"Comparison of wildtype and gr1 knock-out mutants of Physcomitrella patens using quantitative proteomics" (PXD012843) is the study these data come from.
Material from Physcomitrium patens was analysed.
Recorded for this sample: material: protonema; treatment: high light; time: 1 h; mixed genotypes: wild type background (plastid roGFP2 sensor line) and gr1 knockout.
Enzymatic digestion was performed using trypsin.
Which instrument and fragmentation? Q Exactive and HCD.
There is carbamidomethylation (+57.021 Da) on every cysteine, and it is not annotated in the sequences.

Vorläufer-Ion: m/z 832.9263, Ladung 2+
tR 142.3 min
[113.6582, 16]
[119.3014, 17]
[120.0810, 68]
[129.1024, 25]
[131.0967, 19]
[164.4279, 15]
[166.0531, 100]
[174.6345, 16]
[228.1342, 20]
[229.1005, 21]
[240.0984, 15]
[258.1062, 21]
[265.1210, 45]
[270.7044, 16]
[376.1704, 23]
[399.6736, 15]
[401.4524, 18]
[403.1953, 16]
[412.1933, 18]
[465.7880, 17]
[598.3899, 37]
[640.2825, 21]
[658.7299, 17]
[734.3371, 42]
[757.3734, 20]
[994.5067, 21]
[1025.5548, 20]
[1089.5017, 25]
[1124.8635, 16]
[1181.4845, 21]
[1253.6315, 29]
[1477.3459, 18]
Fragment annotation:
166.05	y1 +M[Oxidation]
265.12	y2 +V
412.19	y3 +F
640.28	y5 +PM
598.39	b6
1025.55	b11
229.10	internal PM
376.17	internal PMF
120.08	imm F
Suggested sequence: KVVISAPSGDAPMFVM[Oxidation]
P(correct): 0.90
Mass error: +4.0 ppm
Explained intensity: 44%
Bond coverage: 5 of 15
Residues whose order the peaks leave open: K1-A6, P7-A11, P12-M13